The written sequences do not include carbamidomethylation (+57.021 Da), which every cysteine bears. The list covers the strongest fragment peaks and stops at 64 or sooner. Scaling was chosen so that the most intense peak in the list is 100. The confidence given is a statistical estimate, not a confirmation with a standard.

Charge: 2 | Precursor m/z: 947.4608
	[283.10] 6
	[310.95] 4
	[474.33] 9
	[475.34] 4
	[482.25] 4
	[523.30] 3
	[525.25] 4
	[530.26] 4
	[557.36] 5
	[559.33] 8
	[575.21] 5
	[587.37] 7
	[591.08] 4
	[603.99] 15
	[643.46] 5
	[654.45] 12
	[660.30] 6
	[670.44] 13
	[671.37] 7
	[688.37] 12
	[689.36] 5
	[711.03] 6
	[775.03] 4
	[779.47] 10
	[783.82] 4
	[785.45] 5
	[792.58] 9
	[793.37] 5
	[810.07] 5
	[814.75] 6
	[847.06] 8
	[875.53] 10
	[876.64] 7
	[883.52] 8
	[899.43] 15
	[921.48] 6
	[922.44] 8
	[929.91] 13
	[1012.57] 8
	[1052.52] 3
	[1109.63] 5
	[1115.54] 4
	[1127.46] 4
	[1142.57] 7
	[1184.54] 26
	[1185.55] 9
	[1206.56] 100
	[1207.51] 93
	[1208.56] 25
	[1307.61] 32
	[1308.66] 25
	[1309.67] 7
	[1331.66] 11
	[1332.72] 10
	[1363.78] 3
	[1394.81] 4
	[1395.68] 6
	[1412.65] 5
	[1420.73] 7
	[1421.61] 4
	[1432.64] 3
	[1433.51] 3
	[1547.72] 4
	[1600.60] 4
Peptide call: YFYITPGICPSLSTM[Oxidation]K, almost certain
PTMs: oxidation on M15 | Molecular formula: C87H132N18O25S2 | Calculated monoisotopic mass: 1892.9052 Da | Precursor mass error: +1.0 ppm | Explained intensity: 66% | Protein's organism: Homo sapiens | Observed mass: 1892.907 Da
Fragment annotation:
	[283.10] 6 a2
	[310.95] 4 ?
	[474.33] 9 b3
	[475.34] 4 ?
	[482.25] 4 y4
	[523.30] 3 ?
	[525.25] 4 ?
	[530.26] 4 ?
	[557.36] 5 ?
	[559.33] 8 a4
	[575.21] 5 ?
	[587.37] 7 b4
	[591.08] 4 ?
	[603.99] 15 y11++
	[643.46] 5 ?
	[654.45] 12 y12++
	[660.30] 6 a5
	[670.44] 13 b5-H2O
	[671.37] 7 ?
	[688.37] 12 b5
	[689.36] 5 b5 13C
	[711.03] 6 y13++
	[775.03] 4 ?
	[779.47] 10 y7
	[783.82] 4 ?
	[785.45] 5 b6
	[792.58] 9 y14++
	[793.37] 5 ?
	[810.07] 5 ?
	[814.75] 6 ?
	[847.06] 8 ?
	[875.53] 10 ?
	[876.64] 7 ?
	[883.52] 8 ?
	[899.43] 15 ?
	[921.48] 6 y8-H2O
	[922.44] 8 y8-NH3
	[929.91] 13 ?
	[1012.57] 8 ?
	[1052.52] 3 y9
	[1109.63] 5 y10
	[1115.54] 4 b9
	[1127.46] 4 ?
	[1142.57] 7 ?
	[1184.54] 26 a10
	[1185.55] 9 ?
	[1206.56] 100 y11
	[1207.51] 93 y11 13C
	[1208.56] 25 ?
	[1307.61] 32 y12
	[1308.66] 25 y12 13C
	[1309.67] 7 ?
	[1331.66] 11 ?
	[1332.72] 10 ?
	[1363.78] 3 ?
	[1394.81] 4 b12-H2O
	[1395.68] 6 b12-NH3
	[1412.65] 5 b12
	[1420.73] 7 y13
	[1421.61] 4 y13 13C
	[1432.64] 3 ?
	[1433.51] 3 ?
	[1547.72] 4 ?
	[1600.60] 4 ?

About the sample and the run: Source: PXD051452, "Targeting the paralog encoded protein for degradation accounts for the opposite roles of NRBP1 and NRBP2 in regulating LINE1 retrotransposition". Species sampled: Homo sapiens. The sample: strain: MCF-7; material: cells; extract: immunoprecipitate, in-gel trypsin digest. Enzyme used for proteolysis: trypsin. Fragments were measured at unit resolution, so match them within 0.5 m/z.